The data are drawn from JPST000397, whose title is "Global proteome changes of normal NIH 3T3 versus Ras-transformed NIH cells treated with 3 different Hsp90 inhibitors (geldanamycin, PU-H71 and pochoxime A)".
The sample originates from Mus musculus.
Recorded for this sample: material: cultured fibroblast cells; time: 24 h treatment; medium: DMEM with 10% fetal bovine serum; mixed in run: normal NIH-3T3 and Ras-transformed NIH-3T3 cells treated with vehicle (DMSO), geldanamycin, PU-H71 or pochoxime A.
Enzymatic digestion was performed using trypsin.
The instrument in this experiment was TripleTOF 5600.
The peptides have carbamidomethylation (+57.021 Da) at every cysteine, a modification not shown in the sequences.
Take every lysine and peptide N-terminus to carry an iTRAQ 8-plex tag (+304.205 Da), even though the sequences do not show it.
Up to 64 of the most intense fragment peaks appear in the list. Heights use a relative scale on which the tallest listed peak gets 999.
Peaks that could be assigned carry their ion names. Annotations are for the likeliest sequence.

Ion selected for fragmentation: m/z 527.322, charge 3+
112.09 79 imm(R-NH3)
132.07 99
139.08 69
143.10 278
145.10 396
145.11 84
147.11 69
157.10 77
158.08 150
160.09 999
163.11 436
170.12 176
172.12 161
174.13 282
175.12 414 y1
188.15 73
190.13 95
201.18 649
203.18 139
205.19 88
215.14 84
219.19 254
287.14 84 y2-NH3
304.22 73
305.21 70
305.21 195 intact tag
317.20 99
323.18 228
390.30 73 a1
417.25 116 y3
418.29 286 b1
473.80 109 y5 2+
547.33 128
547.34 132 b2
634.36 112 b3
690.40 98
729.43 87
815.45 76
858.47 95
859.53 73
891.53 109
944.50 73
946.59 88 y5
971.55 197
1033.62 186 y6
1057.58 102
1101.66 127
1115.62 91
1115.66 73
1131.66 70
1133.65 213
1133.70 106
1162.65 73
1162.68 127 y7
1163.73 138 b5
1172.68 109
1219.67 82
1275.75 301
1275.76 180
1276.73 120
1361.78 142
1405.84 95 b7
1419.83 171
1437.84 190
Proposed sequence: IESPKLER, 95%
Formula: C56[13C]14H122N18[15N]2O20 | Intensity explained: 21% | Backbone bonds with an ion: 5 of 7 | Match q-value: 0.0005 | Protein: Heat shock protein 105 kDa (Hsph1, Q61699) | Protein positions: 808-815 | Organism: Mus musculus | Measured neutral mass: 1578.944 Da